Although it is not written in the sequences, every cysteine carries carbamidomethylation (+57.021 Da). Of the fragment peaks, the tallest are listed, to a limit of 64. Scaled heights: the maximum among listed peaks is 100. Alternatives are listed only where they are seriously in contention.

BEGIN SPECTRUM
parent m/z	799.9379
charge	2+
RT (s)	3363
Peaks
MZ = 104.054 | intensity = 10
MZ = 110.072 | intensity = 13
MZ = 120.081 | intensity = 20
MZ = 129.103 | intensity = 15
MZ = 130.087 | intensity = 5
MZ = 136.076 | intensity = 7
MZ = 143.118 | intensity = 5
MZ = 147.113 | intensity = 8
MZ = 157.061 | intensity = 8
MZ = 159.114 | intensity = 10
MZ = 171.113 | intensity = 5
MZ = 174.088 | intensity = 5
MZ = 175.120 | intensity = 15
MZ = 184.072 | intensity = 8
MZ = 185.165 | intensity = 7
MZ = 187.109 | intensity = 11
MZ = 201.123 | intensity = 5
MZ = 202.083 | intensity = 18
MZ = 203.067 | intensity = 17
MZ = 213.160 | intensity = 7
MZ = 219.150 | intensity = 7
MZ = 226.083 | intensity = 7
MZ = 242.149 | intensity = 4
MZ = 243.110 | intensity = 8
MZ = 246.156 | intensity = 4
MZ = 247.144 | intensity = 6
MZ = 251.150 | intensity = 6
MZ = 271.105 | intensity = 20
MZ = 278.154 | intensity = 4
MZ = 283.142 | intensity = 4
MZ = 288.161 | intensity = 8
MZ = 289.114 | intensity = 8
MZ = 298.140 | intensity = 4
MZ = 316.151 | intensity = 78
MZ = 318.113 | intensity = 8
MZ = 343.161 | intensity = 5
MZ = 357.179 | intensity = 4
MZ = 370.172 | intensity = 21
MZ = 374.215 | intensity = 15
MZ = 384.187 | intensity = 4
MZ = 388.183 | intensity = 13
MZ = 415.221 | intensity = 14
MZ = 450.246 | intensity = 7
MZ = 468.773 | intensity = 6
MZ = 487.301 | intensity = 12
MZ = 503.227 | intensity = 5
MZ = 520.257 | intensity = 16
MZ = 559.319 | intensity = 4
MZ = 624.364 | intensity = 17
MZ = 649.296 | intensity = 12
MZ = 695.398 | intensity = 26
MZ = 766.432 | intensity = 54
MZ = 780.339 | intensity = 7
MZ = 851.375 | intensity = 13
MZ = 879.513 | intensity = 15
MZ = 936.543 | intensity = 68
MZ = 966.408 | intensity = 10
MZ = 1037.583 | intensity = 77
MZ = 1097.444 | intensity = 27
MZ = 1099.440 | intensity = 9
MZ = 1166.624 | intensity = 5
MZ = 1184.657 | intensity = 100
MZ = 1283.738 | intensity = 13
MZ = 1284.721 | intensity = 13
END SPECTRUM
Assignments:
  110.072 imm(H)
  120.081 imm(F)
  143.118 internal GI-CO
  171.113 internal GI
  175.120 y1
  185.165 internal IV-CO
  203.067 b2
  213.160 internal IV
  219.150 internal VF-CO
  242.149 internal GIA
  246.156 y2
  247.144 internal VF
  251.150 internal HL
  288.161 a3
  298.140 b3-H2O
  316.151 b3
  374.215 y4
  415.221 b4
  468.773 y10(2+)
  487.301 y5
  624.364 y6
  695.398 y7
  766.432 y8
  879.513 y9
  936.543 y10
  1037.583 y11
  1184.657 y12
  1283.738 y13
Ranked matches:
1. SDIVFTGIAAHLGAAR (99%)
Calculated monoisotopic mass: 1597.8576 Da
From protein: Peptidase T (pepT, A0A0B7GVF1)
Position in protein: 222-237
Stretches of unproven order: S1-D2, G13-A14
Another precursor seems to contribute: VSNSIMDAMENQMK [z=2] - y1 147.113, b2 187.109, y2 278.154, b4 388.183, y4 520.257, y5 649.296, y6 780.339, y7 851.375, y8 966.408, y9 1097.444

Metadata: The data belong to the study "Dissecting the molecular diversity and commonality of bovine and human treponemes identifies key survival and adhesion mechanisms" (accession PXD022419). Experimental condition: material: cell pellet. The digesting enzyme was trypsin. Mass spectrometer used: Q Exactive.